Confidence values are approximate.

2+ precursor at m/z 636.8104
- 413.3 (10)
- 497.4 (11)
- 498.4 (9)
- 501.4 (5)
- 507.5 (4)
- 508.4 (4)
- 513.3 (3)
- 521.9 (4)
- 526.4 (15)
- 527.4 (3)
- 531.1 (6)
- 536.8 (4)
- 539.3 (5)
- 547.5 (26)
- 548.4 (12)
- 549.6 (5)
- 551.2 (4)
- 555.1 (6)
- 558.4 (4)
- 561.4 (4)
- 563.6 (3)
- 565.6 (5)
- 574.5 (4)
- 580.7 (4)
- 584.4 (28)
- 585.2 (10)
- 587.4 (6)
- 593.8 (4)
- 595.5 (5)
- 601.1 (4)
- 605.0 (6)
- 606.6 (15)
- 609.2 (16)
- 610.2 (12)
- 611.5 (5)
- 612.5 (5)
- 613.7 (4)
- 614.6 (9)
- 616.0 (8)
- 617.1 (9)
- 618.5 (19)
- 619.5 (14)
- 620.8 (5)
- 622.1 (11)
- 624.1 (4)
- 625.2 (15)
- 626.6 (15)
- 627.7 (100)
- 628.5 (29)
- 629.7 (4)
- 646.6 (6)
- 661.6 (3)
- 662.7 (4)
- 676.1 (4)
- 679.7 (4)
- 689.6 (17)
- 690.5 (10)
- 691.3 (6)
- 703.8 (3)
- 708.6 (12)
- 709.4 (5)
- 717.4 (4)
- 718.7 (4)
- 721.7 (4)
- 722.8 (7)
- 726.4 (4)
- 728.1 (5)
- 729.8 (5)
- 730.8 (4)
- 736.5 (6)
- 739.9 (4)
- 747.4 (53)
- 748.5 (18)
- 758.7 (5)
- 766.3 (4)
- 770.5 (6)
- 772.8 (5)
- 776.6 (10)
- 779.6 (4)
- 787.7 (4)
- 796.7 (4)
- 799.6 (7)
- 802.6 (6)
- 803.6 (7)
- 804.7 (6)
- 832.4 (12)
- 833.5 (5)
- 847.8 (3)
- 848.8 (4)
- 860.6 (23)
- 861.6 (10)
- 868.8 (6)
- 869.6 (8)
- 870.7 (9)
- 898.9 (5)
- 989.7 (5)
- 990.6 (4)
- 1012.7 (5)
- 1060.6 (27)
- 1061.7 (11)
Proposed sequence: LVAEIYSPEDH - high
Intensity explained: 40%; Cleavages seen: 6 of 10; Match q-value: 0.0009; Stretches of unproven order: L1-V2, P8-H11
Peak identities: parent-H2O^2+ = 627.7 | y6 = 747.4 | y5 = 584.4 | y9 = 1060.6 | y7 = 860.6 | y6 M+1 = 748.5 | b6 = 689.6 | b5 = 526.4 | y4 = 497.4 | y9 M+1 = 1061.7 | y7 M+1 = 861.6 | b4 = 413.3 | b7 = 776.6 | b6 M+1 = 690.5 | y5 M+1 = 585.2 | y8 = 989.7 | y8 M+1 = 990.6 | b5-H2O = 508.4 | b5 M+1 = 527.4

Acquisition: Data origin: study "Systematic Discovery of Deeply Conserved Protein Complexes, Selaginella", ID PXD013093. Organism: Selaginella moellendorffii. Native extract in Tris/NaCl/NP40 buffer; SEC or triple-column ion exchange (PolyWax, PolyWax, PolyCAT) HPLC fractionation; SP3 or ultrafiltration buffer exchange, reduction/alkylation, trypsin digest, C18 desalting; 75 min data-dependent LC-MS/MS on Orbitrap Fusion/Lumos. The sample: run type: fraction series; material: green tissue; extract: native protein extract, size exclusion chromatography; fraction: SEC fraction 12. Protein cleavage by trypsin. The data come from Orbitrap Fusion Lumos. MS2 resolution: low (0.5 m/z tolerance).